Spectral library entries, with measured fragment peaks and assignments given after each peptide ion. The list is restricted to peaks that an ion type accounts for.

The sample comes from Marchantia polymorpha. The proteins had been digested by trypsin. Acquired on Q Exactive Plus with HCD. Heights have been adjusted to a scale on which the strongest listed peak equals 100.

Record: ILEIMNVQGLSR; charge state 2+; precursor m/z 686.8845
* 102.06,6 "immonium E"
* 104.05,5 "immonium M"
* 175.12,9 "y1"
* 199.18,100 "a2"
* 201.12,3 "internal LS"
* 215.14,19 "internal LE-CO"
* 217.14,3 "internal IM-CO"
* 227.17,79 "b2"
* 243.13,26 "internal LE"
* 245.13,3 "internal IM"
* 246.09,5 "internal MN"
* 262.15,13 "y2"
* 328.22,3 "a3"
* 356.22,69 "b3"
* 375.23,3 "y3"
* 432.26,26 "y4"
* 441.31,5 "a4"
* 469.30,6 "b4"
* 487.26,6 "internal LEIM"
* 543.29,6 "y5-NH3"
* 560.31,33 "y5"
* 659.38,18 "y6"
* 773.42,50 "y7"
* 887.44,4 "y8-NH3"
* 904.47,90 "y8"
* 1017.55,52 "y9"
* 1129.56,5 "y10-NH3"
* 1146.59,70 "y10"
* 1259.67,11 "y11"
Certainty: 0.99

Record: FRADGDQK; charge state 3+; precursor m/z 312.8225
* 101.07,5 "immonium Q"
* 112.09,7 "immonium R-NH3"
* 120.08,100 "immonium F"
* 129.10,36 "y1-H2O"
* 130.09,30 "y1-NH3"
* 147.11,13 "y1"
* 257.16,17 "y2-H2O"
* 258.14,37 "y2-NH3"
* 275.17,11 "y2"
* 287.15,28 "b2-NH3"
* 304.18,18 "b2"
* 343.17,13 "internal RAD"
* 347.22,4 "a3"
* 375.21,6 "b3"
* 386.19,4 "y7-H2O++"
* 390.20,5 "y3"
* 395.20,9 "y7++"
* 400.19,4 "internal RADG"
* 447.22,8 "y4"
* 490.24,8 "b4"
* 547.26,9 "b5"
* 662.29,4 "b6"
Certainty: 0.99

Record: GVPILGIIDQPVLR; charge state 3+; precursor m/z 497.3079
* 101.07,13 "immonium Q"
* 129.10,51 "a2"
* 157.10,14 "b2"
* 175.12,17 "y1"
* 183.15,34 "internal PI-CO"
* 211.14,32 "internal PI"
* 229.12,14 "internal ID"
* 242.66,25 "y4++"
* 244.09,10 "internal DQ"
* 254.15,4 "b3"
* 284.20,8 "internal ILG"
* 288.20,8 "y2"
* 324.23,12 "internal PIL"
* 381.25,29 "internal PILG"
* 387.27,9 "y3"
* 397.28,3 "internal ILGI"
* 399.22,3 "internal GIID"
* 467.29,4 "y4-NH3"
* 484.32,100 "y4"
* 494.33,41 "internal PILGI"
* 537.33,3 "b6"
* 595.36,18 "y5-NH3"
* 607.41,8 "internal PILGII"
* 612.38,22 "y5"
* 710.38,7 "y6-NH3"
* 727.41,28 "y6"
* 840.49,13 "y7"
* 1010.59,14 "y9"
* 1123.67,12 "y10"
Certainty: 0.99

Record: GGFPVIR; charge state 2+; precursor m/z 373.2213
* 115.05,2 "b2"
* 120.08,100 "immonium F"
* 158.09,3 "y1-NH3"
* 169.13,7 "internal PV-CO"
* 175.12,26 "y1"
* 197.13,19 "internal PV"
* 242.67,42 "y4++"
* 245.13,2 "internal FP"
* 271.18,7 "y2-NH3"
* 288.20,38 "y2"
* 316.20,2 "y5++"
* 387.27,13 "y3"
* 467.30,4 "y4-NH3"
* 484.32,68 "y4"
* 631.39,2 "y5"
Certainty: 0.99